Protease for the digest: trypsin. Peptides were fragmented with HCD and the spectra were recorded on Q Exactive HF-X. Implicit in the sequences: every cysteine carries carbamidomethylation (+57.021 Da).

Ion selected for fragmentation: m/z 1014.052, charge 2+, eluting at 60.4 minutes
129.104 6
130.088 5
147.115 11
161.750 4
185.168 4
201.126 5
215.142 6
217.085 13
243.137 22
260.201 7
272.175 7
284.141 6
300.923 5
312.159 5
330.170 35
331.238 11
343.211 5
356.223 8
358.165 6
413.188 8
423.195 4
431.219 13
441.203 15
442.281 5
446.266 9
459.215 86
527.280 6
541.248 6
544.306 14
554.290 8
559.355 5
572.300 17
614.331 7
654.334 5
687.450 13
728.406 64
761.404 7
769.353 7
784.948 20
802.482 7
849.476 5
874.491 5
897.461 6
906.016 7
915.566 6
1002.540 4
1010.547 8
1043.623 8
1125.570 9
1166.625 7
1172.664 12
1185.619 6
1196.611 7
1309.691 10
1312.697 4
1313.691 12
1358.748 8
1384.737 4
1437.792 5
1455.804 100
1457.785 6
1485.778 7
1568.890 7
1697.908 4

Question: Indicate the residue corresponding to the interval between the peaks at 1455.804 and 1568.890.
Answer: The gap is 113.086, which matches leucine or isoleucine (L/I), residue mass 113.084.

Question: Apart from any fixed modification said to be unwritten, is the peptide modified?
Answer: No, there is none to report.

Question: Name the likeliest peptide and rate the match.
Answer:
* TDIELPWEQLDKIDALK	0.99

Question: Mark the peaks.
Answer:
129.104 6 y1-H2O+
130.088 5 y1-NH3+
147.115 11 y1+
161.750 4 ?
185.168 4 ?
201.126 5 ?
215.142 6 internal-IE-CO
217.085 13 b2+
243.137 22 internal-IE
260.201 7 y2+
272.175 7 ?
284.141 6 internal-PW
300.923 5 ?
312.159 5 b3-H2O+
330.170 35 b3+
331.238 11 y3+
343.211 5 ?
356.223 8 internal-IEL
358.165 6 internal-DIE
413.188 8 internal-PWE
423.195 4 ?
431.219 13 a4+
441.203 15 b4-H2O+
442.281 5 ?
446.266 9 y4+
459.215 86 b4+
527.280 6 ?
541.248 6 internal-PWEQ
544.306 14 a5+
554.290 8 b5-H2O+
559.355 5 y5+
572.300 17 b5+
614.331 7 ?
654.334 5 internal-PWEQL
687.450 13 y6+
728.406 64 y12++
761.404 7 ?
769.353 7 ?
784.948 20 y13++
802.482 7 y7+
849.476 5 y14++
874.491 5 ?
897.461 6 ?
906.016 7 y15++
915.566 6 y8+
1002.540 4 ?
1010.547 8 ?
1043.623 8 y9+
1125.570 9 ?
1166.625 7 ?
1172.664 12 y10+
1185.619 6 ?
1196.611 7 ?
1309.691 10 ?
1312.697 4 ?
1313.691 12 ?
1358.748 8 y11+
1384.737 4 ?
1437.792 5 y12-H2O+
1455.804 100 y12+
1457.785 6 ?
1485.778 7 ?
1568.890 7 y13+
1697.908 4 ?

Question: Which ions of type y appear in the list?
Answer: y1, y2, y3, y4, y5, y6, y7, y8, y9, y10, y11, y12, y13, y14 and y15.

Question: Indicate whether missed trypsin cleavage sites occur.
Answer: 1, C-terminal to K12.

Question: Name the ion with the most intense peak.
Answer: mz=1455.804; ion=y12+; description=the last 12 residues (PWEQLDKIDALK), charge 1+

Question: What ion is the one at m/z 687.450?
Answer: The m/z 687.450 peak is y6+, meaning the last 6 residues (KIDALK), charge 1+.